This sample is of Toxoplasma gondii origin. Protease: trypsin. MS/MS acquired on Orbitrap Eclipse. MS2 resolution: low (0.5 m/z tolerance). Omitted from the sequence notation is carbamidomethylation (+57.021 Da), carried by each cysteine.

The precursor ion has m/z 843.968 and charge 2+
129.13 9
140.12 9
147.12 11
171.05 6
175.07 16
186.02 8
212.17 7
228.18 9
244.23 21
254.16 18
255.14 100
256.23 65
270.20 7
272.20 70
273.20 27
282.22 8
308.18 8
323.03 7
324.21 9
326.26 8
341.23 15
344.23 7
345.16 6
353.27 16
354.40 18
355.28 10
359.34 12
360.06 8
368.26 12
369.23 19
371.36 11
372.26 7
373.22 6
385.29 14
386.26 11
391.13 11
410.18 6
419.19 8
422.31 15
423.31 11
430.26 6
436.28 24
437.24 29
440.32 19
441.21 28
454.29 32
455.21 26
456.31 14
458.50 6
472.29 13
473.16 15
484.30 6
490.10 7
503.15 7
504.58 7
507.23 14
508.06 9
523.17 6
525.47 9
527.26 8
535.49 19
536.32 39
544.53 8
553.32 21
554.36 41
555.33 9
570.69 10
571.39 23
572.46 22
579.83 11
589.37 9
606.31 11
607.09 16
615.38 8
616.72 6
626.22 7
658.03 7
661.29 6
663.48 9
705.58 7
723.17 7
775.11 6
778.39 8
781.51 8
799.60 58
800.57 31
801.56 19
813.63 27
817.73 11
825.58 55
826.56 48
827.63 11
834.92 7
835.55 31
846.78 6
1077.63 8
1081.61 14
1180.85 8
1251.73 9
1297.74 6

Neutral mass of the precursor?
1685.921 Da, from (m/z − 1.00728) × 2.

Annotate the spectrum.
147.12 [y1 +K]; 244.23 [y2 +P]; 458.50 [y4 +LT]; 1081.61 [y11]; 1180.85 [y12 +V]; 1251.73 [y13 +A]; 186.02 [b2 +QG]; 436.28 [b4 +LH]; 507.23 [b5 +A]; 606.31 [b6 +V]; 129.13 [y1-H2O]; 440.32 [y4-H2O]; 441.21 [y4-NH3]; 282.22 [b3-NH3]; 419.19 [b4-NH3]; 490.10 [b5-NH3]; 589.37 [b6-NH3]; 834.92 [precursor-H2O²⁺]

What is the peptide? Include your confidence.
1. QGLHAVASSGHLALTPK | near certain, 99%

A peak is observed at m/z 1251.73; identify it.
It is y13 at m/z 1251.73: the last 13 residues (AVASSGHLALTPK), charge 1+.

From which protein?
Cytochrome p450 superfamily protein (TGME49_315770, S8EQL7), residues 243 to 259.

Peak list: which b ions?
b2, b4, b5 and b6.